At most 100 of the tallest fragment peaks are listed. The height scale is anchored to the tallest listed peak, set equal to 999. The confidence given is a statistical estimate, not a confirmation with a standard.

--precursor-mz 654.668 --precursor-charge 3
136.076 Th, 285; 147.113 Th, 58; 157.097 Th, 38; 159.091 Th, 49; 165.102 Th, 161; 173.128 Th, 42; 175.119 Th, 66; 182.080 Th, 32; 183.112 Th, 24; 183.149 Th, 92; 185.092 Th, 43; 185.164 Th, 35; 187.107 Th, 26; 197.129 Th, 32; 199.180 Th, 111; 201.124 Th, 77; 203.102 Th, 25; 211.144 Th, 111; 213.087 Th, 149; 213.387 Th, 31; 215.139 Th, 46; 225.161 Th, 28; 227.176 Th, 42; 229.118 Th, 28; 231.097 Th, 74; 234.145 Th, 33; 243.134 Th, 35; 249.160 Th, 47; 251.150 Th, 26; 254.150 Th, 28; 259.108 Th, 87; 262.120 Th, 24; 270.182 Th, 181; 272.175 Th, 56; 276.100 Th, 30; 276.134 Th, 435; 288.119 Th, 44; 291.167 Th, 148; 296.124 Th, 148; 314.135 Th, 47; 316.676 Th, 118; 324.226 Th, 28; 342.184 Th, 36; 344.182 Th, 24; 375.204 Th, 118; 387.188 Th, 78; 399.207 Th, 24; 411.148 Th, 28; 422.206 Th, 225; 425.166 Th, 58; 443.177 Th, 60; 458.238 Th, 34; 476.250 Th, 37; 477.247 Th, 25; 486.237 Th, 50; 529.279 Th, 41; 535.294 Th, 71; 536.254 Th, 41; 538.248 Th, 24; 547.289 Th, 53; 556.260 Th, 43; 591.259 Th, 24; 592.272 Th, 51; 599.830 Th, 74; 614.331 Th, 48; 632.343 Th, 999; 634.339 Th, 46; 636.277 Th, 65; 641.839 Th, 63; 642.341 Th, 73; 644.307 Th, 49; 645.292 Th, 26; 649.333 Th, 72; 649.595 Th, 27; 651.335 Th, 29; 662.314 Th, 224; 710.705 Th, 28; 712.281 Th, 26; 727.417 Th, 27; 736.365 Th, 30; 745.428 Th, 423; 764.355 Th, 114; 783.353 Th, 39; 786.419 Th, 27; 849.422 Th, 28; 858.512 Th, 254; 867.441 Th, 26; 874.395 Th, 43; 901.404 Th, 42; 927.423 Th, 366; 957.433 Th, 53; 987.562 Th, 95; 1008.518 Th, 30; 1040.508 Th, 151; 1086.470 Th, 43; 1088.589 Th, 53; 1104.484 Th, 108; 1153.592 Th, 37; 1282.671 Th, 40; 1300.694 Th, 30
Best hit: FQVTADPDTEILPLMGSK
Match confidence: 0.99
Mods: none
Chemical formula: C87H140N20O29S
Matched intensity: 67%
Bonds covered: 15 of 17
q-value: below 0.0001
Neutral mass: 1960.982 Da
Stretches of unproven order: F1-Q2, P7-D8
Peak labels:
- y(6), 632.343
- b(2), 276.134
- y(7), 745.428
- y(8), 858.512
- y(4), 422.206
- b(6), 662.314
- internal DP, 213.087
- y(3), 291.167
- internal PDT-H2O, 296.124
- y(6)++, 316.676
- b(3), 375.204
- internal LP, 211.144
- internal IL-CO, 199.180
- b(10), 1104.484
- y(9), 987.562
- internal LP-CO, 183.149
- b(2)-NH3, 259.108
- internal VTAD, 387.188
- internal VT, 201.124
- internal TE, 231.097
- y(12)-H2O++ M+1, 642.341
- y(5), 535.294
- y(12)-H2O++, 641.839
- internal PDTE, 443.177
- y(1), 147.113
- b(5), 547.289
- b(9)-H2O, 957.433
- internal PLMGS, 486.237
- b(6)-H2O, 644.307
- y(6)-H2O, 614.331
- internal PDT, 314.135
- internal EI-CO, 215.139
- internal TAD, 288.119
- internal DP-CO, 185.092
- internal PDTEI, 556.260
- b(8), 874.395
- b(10)-H2O, 1086.470
- internal VT-CO, 173.128
- internal IL, 227.176
- b(5)-H2O, 529.279
- y(12)-H2O, 1282.671
- b(4), 476.250
- internal PLM, 342.184
- internal EI, 243.134
- b(4)-H2O, 458.238
- y(2), 234.145
- internal MGS, 276.100
- y(12), 1300.694
- internal ILP, 324.226
- y(7)-H2O, 727.417
- b(6)-NH3, 645.292
- internal TE-CO, 203.102
- internal PLMG, 399.207
- internal TEI, 344.182
- internal VT-H2O, 183.112

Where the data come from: This one is from Maribacter sp. MAR_2009_72. Recorded for this sample: strain: MAR_2009_72 (DSM 29384); material: cells; medium: HaHa_100V with 0.3 g/L casamino acids; treatment: galactose; dose: 2 g/L; time: harvest at OD600 0.25. Enzymatic digestion was performed using trypsin. Which instrument and fragmentation? Q Exactive HF and HCD.